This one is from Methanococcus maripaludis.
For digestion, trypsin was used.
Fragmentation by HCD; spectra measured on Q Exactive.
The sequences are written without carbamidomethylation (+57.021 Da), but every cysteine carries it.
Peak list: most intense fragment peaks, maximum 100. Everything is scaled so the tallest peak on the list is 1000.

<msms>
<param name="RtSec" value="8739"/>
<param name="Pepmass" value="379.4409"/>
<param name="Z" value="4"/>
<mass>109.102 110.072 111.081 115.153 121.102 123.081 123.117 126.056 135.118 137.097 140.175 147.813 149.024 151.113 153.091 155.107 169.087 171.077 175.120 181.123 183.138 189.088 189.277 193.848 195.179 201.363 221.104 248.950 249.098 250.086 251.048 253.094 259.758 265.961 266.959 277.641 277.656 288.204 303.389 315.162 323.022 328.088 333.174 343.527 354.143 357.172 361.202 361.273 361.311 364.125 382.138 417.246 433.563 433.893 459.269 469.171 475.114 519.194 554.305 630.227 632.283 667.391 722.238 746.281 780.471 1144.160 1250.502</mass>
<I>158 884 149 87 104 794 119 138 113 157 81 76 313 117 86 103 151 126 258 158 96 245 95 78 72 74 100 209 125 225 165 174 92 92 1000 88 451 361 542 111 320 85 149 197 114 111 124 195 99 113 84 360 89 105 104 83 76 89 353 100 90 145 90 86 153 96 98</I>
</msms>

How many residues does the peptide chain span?
12 amino acid residues.

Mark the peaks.
  175.120 y1
  288.204 y2
  417.246 y3
  554.305 y4
  277.656 y4++
  667.391 y5
  780.471 y6
  459.269 y7++
  433.563 y10+++
  354.143 b3
  469.171 b4
  189.088 a2
  364.125 internal EHD-H2O
  382.138 internal EHD
  519.194 internal HDEH
  110.072 imm. H
  433.893 y10+++ M+1

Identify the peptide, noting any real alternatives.
SEHDEHLIHEIR, probability 99%

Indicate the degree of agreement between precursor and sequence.
The calculated value is m/z 379.4391, and the resulting error is +4.7 ppm.

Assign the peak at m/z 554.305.
The ion y4 accounts for m/z 554.305: the last 4 residues (HEIR), charge 1+.

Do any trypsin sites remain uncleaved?
Missed sites: 0.

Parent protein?
Coenzyme F420-reducing hydrogenase, gamma subunit (vhuG, A0A2L1CAY6), residues 64 to 75 (not unique: other genes encoding it, 5).